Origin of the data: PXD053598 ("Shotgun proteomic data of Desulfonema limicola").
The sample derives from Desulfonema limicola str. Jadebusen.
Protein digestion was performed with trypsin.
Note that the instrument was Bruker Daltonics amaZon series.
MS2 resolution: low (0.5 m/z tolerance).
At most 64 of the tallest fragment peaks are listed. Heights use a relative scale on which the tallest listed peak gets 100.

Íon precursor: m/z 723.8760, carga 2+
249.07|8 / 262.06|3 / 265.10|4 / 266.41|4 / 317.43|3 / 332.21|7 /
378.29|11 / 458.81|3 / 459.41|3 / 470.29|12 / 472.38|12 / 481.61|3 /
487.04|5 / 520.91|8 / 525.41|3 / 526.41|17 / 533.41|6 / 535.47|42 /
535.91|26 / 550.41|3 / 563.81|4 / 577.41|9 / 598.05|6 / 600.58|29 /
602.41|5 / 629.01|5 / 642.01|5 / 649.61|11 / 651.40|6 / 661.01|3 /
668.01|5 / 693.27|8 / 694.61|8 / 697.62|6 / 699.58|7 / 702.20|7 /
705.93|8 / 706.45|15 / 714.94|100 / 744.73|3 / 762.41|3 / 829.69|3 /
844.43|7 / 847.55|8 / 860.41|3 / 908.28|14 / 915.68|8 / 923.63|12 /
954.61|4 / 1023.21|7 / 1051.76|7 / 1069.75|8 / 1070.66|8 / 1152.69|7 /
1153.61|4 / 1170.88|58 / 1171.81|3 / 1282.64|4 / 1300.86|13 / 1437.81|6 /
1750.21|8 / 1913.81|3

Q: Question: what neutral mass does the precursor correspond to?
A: 1445.737 Da, i.e. (m/z − 1.00728) × 2.

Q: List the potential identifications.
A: IYTPGAEDKPIDK
ID confidence: 99%

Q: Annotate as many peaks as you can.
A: 378.29 b_3; 472.38 y_4; 487.04 y_9++; 526.41 y_10-H2O++; 535.47 y_10++; 600.58 y_5; 697.62 y_6-H2O; 714.94 precursor-H2O++; 829.69 b_8-H2O; 847.55 b_8; 915.68 y_8; 954.61 y_9-H2O; 1051.76 y_10-H2O; 1069.75 y_10; 1152.69 y_11-H2O; 1153.61 y_11-H2O M+1; 1170.88 y_11; 1171.81 y_11 M+1; 1300.86 b_12

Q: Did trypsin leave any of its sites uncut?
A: No missed cleavages.

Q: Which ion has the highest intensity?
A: The ion precursor-H2O++ accounts for m/z 714.94: the whole peptide after loss of water.

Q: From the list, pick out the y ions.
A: y4, y5, y8, y9, y10 and y11.